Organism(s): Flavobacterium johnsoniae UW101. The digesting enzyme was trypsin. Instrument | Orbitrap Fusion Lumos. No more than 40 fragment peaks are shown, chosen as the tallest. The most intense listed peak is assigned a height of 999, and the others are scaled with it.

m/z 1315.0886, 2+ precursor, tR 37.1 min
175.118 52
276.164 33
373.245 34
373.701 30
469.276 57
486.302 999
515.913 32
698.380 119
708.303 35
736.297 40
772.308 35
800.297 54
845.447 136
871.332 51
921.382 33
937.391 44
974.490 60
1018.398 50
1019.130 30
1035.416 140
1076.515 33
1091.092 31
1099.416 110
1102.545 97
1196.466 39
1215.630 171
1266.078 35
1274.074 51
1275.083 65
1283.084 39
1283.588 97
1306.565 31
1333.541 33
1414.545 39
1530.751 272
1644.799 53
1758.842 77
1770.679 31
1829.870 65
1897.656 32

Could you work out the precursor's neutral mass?
Using (m/z − 1.00728) × 2, the mass is 2628.163 Da.

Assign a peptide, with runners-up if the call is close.
1. TGM[+15.9949]GDGQHANNPW[+31.9898]LQEFPDPITR	90%

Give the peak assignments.
175.118 [y1], 276.164 [y2], 486.302 [y4], 698.380 [y6], 845.447 [y7], 974.490 [y8], 1102.545 [y9], 1215.630 [y10], 1530.751 [y12], 1644.799 [y13], 1758.842 [y14], 1829.870 [y15], 1076.515 [y18++], 800.297 [b8], 871.332 [b9], 1099.416 [b11], 1196.466 [b12], 1414.545 [b13], 469.276 [y4-NH3], 736.297 [b8-CH4SO], 921.382 [b10-CH4SO], 1035.416 [b11-CH4SO], 1283.084 [prec-CH4SO++], 1306.565 [prec-NH3++], 1283.588 [prec-CH4SO++ iso1]

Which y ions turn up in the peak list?
y1, y2, y4, y6, y7, y8, y9, y10, y12, y13, y14, y15 and y18.

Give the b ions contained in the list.
b8, b9, b11, b12 and b13.

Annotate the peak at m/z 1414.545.
m/z 1414.545, ion b13, the first 13 residues (TGMGDGQHANNPW), charge 1+.

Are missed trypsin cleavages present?
No missed cleavages.